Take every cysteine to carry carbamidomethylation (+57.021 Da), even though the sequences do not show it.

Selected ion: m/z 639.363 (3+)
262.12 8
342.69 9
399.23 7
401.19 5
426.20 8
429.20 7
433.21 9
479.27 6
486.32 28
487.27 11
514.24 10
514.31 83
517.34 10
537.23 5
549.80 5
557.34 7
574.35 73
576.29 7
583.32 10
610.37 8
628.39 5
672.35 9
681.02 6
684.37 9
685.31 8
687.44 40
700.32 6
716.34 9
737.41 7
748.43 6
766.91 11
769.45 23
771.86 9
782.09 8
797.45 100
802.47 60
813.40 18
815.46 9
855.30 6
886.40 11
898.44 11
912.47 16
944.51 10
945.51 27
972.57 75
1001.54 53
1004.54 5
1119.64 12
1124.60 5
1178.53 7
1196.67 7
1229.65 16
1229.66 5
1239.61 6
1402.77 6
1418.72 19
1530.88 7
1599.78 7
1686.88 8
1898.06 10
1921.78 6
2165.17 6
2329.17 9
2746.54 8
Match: RPLFPWFGLDIGGTLVK
Chance of being right: 99%
Mods: none
Chemical formula: C94H142N22O21
Calculated monoisotopic mass: 1915.0720 Da
Matched intensity: 61%
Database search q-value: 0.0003
From protein: Pantothenate kinase 2, mitochondrial (Pank2, Q7M753)
Location: 94-110
Measured neutral mass: 1915.067 Da
Labelled peaks:
399.23 → b(6)(2+)
433.21 → int(FGLD)
486.32 → a(4)
514.31 → b(4)
517.34 → y(5)
574.35 → y(6)
687.44 → y(7)
716.34 → int(PWFGLD)
766.91 → y(14)-NH3(2+)
769.45 → a(6)
797.45 → b(6)
802.47 → y(8)
944.51 → b(7)
972.57 → y(10)
1001.54 → b(8)
1119.64 → y(11)
1229.65 → b(10)
1402.77 → y(13)

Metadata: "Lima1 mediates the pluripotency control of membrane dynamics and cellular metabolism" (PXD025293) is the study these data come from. The sample was taken from Mus musculus. Experimental condition: treatment: proximity-dependent biotinylation of Lima1 interactors; extract: anti-biotin antibody enrichment of biotinylated peptides. Protein cleavage by trypsin. Which instrument? timsTOF Pro. Note that fragments of known charge are reported as if singly charged.